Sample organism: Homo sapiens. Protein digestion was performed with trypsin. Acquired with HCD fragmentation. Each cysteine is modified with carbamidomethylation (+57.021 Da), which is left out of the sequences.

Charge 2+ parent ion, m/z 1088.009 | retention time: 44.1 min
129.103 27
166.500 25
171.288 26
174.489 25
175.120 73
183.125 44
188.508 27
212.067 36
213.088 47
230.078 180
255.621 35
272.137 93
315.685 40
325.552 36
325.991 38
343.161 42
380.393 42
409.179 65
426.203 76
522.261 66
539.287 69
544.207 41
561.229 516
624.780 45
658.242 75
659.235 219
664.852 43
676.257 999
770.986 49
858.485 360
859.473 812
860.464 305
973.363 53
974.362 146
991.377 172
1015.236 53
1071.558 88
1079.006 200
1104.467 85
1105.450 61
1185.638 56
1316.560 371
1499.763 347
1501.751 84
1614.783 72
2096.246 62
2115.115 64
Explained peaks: 175.120 y1, 213.088 internal-PD, 272.137 b2, 544.207 b5-NH3, 561.229 b5, 658.242 b6-H2O, 659.235 b6-NH3, 676.257 b6, 859.473 y8, 973.363 b8-H2O, 974.362 b8-NH3, 991.377 b8, 1071.558 y10, 1079.006 prec-H2O++, 1104.467 b9, 1316.560 b11, 1499.763 y13, 1614.783 y14
Top hit: RDSSDDWEIPDGQITVGQ[+0.9840]R (55%) / RDSSDDWEIPDGQ[+0.9840]ITVGQR (35%)
These differ only in where the modification sits.
Neutral mass: 2174.003 Da